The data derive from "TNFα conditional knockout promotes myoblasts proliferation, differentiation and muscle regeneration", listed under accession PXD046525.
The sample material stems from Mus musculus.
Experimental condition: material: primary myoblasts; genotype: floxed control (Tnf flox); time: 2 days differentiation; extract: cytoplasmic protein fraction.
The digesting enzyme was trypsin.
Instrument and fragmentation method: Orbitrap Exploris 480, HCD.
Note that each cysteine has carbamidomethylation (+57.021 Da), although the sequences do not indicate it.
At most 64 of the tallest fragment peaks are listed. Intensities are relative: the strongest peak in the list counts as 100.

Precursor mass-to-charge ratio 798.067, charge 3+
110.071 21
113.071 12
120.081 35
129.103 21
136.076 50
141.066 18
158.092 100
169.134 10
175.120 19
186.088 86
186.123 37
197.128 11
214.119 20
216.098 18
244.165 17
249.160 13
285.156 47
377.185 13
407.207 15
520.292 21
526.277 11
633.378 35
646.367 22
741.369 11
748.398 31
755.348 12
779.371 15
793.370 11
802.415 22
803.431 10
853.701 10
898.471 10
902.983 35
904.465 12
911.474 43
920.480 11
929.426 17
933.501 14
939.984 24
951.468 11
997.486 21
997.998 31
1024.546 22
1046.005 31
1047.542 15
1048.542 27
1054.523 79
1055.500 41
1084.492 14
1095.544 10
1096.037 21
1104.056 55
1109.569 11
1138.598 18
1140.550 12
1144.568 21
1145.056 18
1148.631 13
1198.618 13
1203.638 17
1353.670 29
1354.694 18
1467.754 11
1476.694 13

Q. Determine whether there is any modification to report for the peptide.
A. None.

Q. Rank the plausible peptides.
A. NAVNDAGFHLNSQLYDIITMR
Match probability: 0.99

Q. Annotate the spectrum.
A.
a2: 158.092
b2: 186.088
y18++: 1054.523
y19++: 1104.056
imm(Y): 136.076
b3: 285.156
y7: 911.474
int. VN-CO: 186.123
y5: 633.378
imm(F): 120.081
y18-NH3++: 1046.005
y6: 748.398
y11: 1353.670
y16++: 939.984
y13++: 802.415
y8: 1024.546
y19-NH3++ 13C: 1096.037
y4: 520.292
y17++: 997.486
imm(H): 110.071
int. VN: 214.119
y1: 175.120
int. SQ: 216.098
y3: 407.207
y15++: 904.465
b14++: 741.369
y19-NH3++: 1095.544

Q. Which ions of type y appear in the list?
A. y1, y3, y4, y5, y6, y7, y8, y11, y13, y15, y16, y17, y18 and y19.

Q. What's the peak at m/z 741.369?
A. You are looking at b14++ at m/z 741.369, which corresponds to the first 14 residues (NAVNDAGFHLNSQL), charge 2+.